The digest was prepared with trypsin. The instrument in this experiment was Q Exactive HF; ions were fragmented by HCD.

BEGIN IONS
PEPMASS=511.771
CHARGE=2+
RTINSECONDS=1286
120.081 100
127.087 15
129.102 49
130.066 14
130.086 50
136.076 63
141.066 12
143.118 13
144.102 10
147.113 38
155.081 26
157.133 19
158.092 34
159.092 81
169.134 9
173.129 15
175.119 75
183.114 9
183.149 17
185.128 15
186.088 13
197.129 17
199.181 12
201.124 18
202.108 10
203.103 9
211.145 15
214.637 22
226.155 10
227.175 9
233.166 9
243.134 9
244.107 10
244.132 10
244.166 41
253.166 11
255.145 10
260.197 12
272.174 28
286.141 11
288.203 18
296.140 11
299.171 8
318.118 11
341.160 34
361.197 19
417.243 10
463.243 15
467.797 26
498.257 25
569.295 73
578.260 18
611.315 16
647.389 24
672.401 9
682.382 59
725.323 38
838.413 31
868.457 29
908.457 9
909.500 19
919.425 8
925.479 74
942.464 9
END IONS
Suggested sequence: PGWIAHWR (confidence 0.99)
Mods: none | Molecular formula: C50H67N15O9 | Monoisotopic mass: 1021.5246 Da | Share of listed intensity explained: 37% | Cleavages seen: 7 of 7 | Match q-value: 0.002 | Observed mass: 1021.527 Da | Stretches of unproven order: none
Interpreted peaks: {"a2": 127.087, "b2": 155.081, "y1-NH3": 158.092, "W immonium": 159.092, "y1": 175.119, "b3": 341.160, "y2": 361.197, "y7²⁺": 463.243, "y3": 498.257, "y4": 569.295, "y5": 682.382, "y6": 868.457, "y7-NH3": 908.457, "y7": 925.479}